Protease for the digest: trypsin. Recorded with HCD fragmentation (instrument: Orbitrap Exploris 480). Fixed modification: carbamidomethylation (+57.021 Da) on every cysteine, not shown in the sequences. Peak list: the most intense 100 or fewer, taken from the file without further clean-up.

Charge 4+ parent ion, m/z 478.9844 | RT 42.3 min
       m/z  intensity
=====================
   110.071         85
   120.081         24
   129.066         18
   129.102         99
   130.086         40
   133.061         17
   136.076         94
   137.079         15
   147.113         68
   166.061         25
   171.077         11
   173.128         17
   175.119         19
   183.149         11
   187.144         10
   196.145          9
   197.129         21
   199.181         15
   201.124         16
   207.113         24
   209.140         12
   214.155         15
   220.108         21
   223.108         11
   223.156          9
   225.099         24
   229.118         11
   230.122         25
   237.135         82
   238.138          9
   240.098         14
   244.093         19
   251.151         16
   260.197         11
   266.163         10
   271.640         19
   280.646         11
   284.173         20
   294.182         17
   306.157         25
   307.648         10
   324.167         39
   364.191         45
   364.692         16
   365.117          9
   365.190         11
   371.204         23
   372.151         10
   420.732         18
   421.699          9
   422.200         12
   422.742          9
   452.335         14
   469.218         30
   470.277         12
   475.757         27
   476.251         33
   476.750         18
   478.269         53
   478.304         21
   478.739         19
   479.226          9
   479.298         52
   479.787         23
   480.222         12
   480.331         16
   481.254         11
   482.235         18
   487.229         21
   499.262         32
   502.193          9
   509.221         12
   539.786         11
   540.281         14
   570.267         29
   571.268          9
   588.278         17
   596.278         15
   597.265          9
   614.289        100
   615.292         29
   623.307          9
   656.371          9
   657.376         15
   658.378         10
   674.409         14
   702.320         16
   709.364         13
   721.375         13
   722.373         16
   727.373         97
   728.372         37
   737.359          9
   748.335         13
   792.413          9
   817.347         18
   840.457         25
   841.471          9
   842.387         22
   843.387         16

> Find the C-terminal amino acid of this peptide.
K, lysine.

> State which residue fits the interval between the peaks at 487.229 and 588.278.
The two peaks differ by 101.049; this matches threonine (T), residue mass 101.048.

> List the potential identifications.
VHSYTNDQQILDQSHK, 0.99

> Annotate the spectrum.
614.289	y5
129.102	y1-H2O
727.373	y6
136.076	imm Y
110.071	imm H
237.135	b2
147.113	y1
364.191	y6²⁺
130.086	y1-NH3
324.167	b3
728.372	y6 13C
476.251	y8-NH3²⁺
499.262	y4
469.218	b4-H2O
570.267	b5-H2O
615.292	y5 13C
475.757	y8-H2O²⁺
840.457	y7
306.157	b3-H2O
225.099	internal-HS
371.204	y3
487.229	b4
284.173	y2
244.093	internal-DQ
476.750	y8-NH3²⁺ 13C
482.235	y4-NH3
420.732	y7²⁺
817.347	b7
588.278	b5
201.124	internal-LD-CO
364.692	y6²⁺ 13C
702.320	b6
137.079	imm Y 13C
596.278	y5-H2O
540.281	y9-NH3²⁺
709.364	y6-H2O
209.140	a2
481.254	y4-H2O
365.190	y6²⁺ 13C2
539.786	y9-H2O²⁺
229.118	internal-LD
372.151	internal-DQQ
266.163	y2-H2O
307.648	y5²⁺
597.265	y5-NH3
238.138	b2 13C
571.268	b5-H2O 13C